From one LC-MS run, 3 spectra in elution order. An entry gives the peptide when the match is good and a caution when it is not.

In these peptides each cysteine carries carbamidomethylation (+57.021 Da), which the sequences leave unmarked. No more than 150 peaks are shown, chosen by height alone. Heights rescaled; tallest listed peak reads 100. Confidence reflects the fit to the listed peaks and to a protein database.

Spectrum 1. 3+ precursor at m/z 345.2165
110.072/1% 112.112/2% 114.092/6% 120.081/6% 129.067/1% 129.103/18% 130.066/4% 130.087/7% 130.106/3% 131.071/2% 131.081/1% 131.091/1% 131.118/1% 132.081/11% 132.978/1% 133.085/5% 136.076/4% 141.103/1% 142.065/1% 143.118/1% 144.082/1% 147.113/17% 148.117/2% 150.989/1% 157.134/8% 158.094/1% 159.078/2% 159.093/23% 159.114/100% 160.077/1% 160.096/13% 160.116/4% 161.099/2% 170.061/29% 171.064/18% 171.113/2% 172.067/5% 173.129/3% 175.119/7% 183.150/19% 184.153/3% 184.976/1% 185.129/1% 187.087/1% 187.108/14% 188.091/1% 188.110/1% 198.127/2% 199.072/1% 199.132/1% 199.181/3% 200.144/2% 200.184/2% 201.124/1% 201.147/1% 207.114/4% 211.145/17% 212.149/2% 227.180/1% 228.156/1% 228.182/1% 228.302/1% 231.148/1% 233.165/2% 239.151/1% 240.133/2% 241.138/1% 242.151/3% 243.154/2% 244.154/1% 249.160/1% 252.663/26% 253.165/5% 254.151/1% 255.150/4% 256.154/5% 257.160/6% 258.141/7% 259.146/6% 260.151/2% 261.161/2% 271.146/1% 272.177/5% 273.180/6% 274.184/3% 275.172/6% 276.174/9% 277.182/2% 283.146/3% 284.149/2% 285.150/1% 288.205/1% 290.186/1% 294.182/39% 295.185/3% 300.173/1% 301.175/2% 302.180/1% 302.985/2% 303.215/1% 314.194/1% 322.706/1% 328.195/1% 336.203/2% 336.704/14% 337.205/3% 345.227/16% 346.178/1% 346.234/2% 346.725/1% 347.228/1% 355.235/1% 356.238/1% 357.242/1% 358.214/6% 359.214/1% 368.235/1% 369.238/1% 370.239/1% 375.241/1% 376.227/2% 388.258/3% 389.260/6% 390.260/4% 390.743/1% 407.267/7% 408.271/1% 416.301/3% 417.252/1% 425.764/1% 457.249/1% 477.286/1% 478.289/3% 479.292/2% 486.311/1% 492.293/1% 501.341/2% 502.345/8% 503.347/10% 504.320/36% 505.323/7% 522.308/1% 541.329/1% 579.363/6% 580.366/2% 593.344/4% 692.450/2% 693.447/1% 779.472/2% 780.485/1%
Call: LLDLYRIK
Conf.: possible
Lower-ranked matches: none found
Fragment assignments:
  129.103 y1-H2O
  130.087 y1-NH3
  130.106 y1-H2O isotope
  136.076 imm. Y
  147.113 y1
  148.117 y1 isotope
  199.181 a2
  227.180 b2
  290.186 y4^2+
  416.301 y3
  579.363 y4
  580.366 y4 isotope
  692.450 y5
  693.447 y5 isotope

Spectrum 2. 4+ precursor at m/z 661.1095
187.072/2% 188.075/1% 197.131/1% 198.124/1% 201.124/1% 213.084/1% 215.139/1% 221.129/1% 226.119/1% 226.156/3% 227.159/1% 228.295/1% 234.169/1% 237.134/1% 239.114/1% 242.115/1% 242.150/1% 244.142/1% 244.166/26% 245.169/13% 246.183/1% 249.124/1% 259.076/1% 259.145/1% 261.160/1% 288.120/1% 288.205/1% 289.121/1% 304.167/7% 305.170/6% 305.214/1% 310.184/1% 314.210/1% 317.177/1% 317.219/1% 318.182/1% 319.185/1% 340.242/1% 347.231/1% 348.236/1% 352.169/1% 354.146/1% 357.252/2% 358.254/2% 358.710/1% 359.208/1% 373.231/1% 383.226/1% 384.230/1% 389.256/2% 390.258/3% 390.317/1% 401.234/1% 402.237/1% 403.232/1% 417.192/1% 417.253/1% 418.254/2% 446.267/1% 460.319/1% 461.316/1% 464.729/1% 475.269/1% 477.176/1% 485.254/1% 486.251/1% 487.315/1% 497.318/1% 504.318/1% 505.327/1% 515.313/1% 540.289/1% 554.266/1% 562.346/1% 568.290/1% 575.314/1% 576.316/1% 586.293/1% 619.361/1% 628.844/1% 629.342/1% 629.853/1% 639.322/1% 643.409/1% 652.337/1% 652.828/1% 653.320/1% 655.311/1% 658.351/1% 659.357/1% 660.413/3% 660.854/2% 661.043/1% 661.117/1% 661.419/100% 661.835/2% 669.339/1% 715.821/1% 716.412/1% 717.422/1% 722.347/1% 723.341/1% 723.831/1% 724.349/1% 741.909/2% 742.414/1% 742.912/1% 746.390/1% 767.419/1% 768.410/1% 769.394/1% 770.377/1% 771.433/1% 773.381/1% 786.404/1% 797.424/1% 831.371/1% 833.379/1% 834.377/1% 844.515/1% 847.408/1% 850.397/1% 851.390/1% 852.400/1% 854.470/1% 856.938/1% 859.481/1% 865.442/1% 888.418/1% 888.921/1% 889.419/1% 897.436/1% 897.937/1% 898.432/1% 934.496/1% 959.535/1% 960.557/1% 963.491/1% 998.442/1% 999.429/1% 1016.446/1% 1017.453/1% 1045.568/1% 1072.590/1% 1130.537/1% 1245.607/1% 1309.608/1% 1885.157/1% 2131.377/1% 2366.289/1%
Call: ATSAAGHKPLPQPGAGQLDKPPVFTR
Conf.: probable
Lower-ranked matches: none found
PTMs: none | Chemical formula: C118H189N35O34 | Backbone bonds with an ion: 8 of 25 | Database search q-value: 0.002
Fragment assignments:
  242.115 b3-H2O
  259.145 y2-NH3
  310.184 y5^2+
  358.710 y6^2+
  359.208 y6^2+ isotope
  619.361 y5
  628.844 b13^2+
  629.342 b13^2+ isotope
  661.117 precursor^4+
  716.412 y6
  717.422 y6 isotope
  741.909 y14^2+
  742.414 y14^2+ isotope
  742.912 y14^2+ 2nd isotope
  797.424 y15-NH3^2+
  844.515 y7
  854.470 y16^2+
  959.535 y8
  2366.289 b24

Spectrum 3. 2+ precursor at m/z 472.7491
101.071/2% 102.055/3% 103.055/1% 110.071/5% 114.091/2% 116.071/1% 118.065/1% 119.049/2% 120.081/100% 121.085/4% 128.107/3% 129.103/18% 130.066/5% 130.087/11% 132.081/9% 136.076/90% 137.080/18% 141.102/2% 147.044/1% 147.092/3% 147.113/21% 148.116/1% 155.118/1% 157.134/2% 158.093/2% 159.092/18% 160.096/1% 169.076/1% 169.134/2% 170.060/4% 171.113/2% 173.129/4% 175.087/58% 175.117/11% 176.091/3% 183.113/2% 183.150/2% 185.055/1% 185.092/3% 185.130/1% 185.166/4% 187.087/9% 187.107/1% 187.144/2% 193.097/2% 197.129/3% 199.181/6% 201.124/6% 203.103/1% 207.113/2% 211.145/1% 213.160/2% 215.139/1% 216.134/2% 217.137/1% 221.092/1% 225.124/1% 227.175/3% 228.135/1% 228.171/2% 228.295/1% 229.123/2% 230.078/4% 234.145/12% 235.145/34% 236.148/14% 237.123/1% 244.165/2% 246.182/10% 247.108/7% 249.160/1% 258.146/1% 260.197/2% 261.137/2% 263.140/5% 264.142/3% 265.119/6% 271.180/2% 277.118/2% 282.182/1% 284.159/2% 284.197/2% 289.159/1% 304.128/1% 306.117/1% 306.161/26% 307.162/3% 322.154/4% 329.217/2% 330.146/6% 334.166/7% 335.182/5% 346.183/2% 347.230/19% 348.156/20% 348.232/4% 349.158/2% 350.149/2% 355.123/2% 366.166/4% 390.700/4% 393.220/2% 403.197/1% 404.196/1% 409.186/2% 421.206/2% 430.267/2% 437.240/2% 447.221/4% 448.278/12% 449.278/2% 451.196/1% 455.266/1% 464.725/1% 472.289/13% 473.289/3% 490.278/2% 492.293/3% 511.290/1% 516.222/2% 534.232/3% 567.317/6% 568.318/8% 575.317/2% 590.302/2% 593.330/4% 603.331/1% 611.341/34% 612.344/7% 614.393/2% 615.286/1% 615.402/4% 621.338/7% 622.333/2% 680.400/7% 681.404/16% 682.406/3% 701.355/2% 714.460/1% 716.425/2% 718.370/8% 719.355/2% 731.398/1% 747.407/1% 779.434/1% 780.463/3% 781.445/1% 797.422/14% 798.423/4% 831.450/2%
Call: FWYTTVK
Conf.: confident
Lower-ranked matches: none found
PTMs: none | Chemical formula: C48H65N9O11 | Backbone bonds with an ion: 6 of 6 | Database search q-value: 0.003
Fragment assignments:
  120.081 imm. F
  121.085 imm. F isotope
  129.103 y1-H2O
  130.087 y1-NH3
  136.076 imm. Y
  137.080 imm. Y isotope
  147.113 y1
  148.116 y1 isotope
  159.092 imm. W
  160.096 imm. W isotope
  173.129 int. TV-CO
  183.113 int. TV-H2O
  185.092 int. TT-H2O
  201.124 int. TV
  203.103 int. TT
  228.171 y2-H2O
  237.123 int. YT-CO
  246.182 y2
  247.108 int. YT-H2O
  265.119 int. YT
  306.161 a2
  307.162 a2 isotope
  322.154 int. WY-CO
  329.217 y3-H2O
  347.230 y3
  348.156 int. YTT-H2O
  348.232 y3 isotope
  349.158 int. YTT-H2O isotope
  350.149 int. WY
  366.166 int. YTT
  390.700 y6-NH3^2+
  430.267 y4-H2O
  448.278 y4
  449.278 y4 isotope
  451.196 int. WYT
  593.330 y5-H2O
  611.341 y5
  612.344 y5 isotope
  797.422 y6
  798.423 y6 isotope

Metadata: The sample originates from Bombyx mori. Developmental time course of the silkworm Bombyx mori covering egg, larval, pupal and adult stages, profiled by paired proteomics and 3' RNA-seq from the same whole-animal samples. Five pooled replicates per timepoint were measured by label-free single-shot proteomics to characterise stage-specific protein dynamics and compare them with transcripts and with Drosophila melanogaster. The sample: material: whole animal; time: pupa, day 3 post-pupation; stage: pupa. Proteins were proteolysed with trypsin. Instrument: Orbitrap Exploris 480, HCD.